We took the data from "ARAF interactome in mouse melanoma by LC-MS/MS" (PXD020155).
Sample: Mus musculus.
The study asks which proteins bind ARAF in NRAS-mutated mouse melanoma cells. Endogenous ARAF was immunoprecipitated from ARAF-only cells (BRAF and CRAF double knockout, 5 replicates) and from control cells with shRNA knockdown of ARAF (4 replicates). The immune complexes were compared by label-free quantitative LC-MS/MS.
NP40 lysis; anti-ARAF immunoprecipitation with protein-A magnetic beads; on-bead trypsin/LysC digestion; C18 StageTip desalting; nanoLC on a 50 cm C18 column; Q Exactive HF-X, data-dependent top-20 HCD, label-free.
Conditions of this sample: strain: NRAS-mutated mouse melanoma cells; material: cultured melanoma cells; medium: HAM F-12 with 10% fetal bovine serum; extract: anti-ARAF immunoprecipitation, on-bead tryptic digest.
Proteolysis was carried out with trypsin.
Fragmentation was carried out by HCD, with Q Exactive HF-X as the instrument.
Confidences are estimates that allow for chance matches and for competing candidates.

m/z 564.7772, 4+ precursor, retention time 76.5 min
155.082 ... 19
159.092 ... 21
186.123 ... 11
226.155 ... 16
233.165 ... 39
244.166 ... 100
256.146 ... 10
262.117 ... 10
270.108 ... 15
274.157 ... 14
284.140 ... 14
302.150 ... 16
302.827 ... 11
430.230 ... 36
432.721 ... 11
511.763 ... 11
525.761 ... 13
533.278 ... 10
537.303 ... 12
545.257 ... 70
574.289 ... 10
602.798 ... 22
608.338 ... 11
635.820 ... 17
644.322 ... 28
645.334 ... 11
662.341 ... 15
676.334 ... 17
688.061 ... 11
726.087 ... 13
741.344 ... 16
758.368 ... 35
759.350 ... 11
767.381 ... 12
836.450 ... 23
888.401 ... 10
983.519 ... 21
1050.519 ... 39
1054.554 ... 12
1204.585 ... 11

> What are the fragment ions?
155.08 [int(PG)], 159.09 [imm W], 226.16 [y2-H2O], 244.17 [y2], 256.15 [int(PW-CO)], 262.12 [int(FN)], 274.16 [b4-H2O^2+], 284.14 [int(PW)], 302.15 [int(PGF)], 430.23 [y4], 432.72 [b7^2+], 525.76 [b8^2+], 545.26 [y5], 574.29 [b9^2+], 602.80 [b10^2+], 644.32 [y6], 662.34 [b5-H2O], 676.33 [b11^2+], 741.34 [y7-NH3], 758.37 [y7], 767.38 [b6], 888.40 [y8-NH3], 1050.52 [b8], 1204.59 [b10]

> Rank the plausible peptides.
1. KHWLDSPWPGFFNVDGEPK: 0.99

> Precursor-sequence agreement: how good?
Referenced to the computed m/z of 564.7773, the error is -0.1 ppm.

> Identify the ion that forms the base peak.
The m/z 244.166 peak is y2, meaning the last 2 residues (PK), charge 1+.

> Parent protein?
2-oxoglutarate dehydrogenase-like, mitochondrial (Ogdhl, E9Q7L0), residues 588 to 606.

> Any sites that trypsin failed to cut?
Missed cleavages: 1; C-terminal to K1.